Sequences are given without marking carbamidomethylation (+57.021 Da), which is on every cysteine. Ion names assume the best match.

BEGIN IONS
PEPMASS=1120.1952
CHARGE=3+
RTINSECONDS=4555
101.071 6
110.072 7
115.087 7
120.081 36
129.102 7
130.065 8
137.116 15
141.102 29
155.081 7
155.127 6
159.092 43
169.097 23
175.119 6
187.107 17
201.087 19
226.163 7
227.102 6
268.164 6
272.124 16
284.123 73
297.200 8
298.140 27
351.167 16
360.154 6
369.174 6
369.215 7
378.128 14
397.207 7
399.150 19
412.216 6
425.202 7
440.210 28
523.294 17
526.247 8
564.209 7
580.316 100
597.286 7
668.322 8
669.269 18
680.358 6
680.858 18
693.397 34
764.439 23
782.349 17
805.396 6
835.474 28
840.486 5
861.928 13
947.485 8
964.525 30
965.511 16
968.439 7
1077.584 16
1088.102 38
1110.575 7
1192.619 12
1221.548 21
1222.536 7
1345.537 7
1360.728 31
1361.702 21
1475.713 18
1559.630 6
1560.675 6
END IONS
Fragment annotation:
155.13,y1 +K[Label:13C(6)15N(2)]
226.16,y2 +A
297.20,y3 +A
523.29,y5 +PE
580.32,y6 +G
693.40,y7 +I
764.44,y8 +A
835.47,y9 +A
964.53,y10 +E
1077.58,y11 +I
1192.62,y12 +D
1360.73,y14 +PA
680.86,y14²⁺
201.09,b2 +EA
272.12,b3 +A
369.17,b4 +P
440.21,b5 +A
1221.55,b12
137.12,y1-H2O
947.49,y10-NH3
351.17,b4-H2O
412.22,a5
141.10,int(AP-CO)
155.08,int(GP)
169.10,int(AP)
227.10,int(PE)
268.16,int(IGP)
284.12,int(DPA)
298.14,int(PEA)
378.13,int(FDD)
397.21,int(PADI)
399.15,int(DPAD)
425.20,int(PPTE)
526.25,int(PADIE)
564.21,int(WFDD)
597.29,int(PADIEA)
669.27,int(PPTEED)
120.08,immonium F
159.09,immonium W
Match: EAAPAPPTEEDIWFDDVDPADIEAAIGPEAAK[Label:13C(6)15N(2)] [0.99]
Chemical formula: C143[13C]6H220N32[15N]2O54
Theoretical neutral mass: 3357.5656 Da
Error: -0.5 ppm
Explained intensity: 76%
Cleavages seen: 17 of 31
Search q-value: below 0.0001
Source protein: RNA exonuclease 4 (REXO4, Q9GZR2)
Residues: 183-214
Measured neutral mass: 3357.564 Da
Stretches of unproven order: E1-A2, P6-I12, W13-D18, P19-A20, P28-E29

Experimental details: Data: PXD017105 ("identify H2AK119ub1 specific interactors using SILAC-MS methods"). Sample organism: Homo sapiens. Sample conditions: strain: HEK293T; material: nuclear extract pull-down; extract: mononucleosome pull-down, in-gel digest; bait: H2AK119ub1 mononucleosome and unmodified H2A mononucleosome mixed. Proteolysis was carried out with trypsin. Peptides were fragmented with HCD and the spectra were recorded on Q Exactive.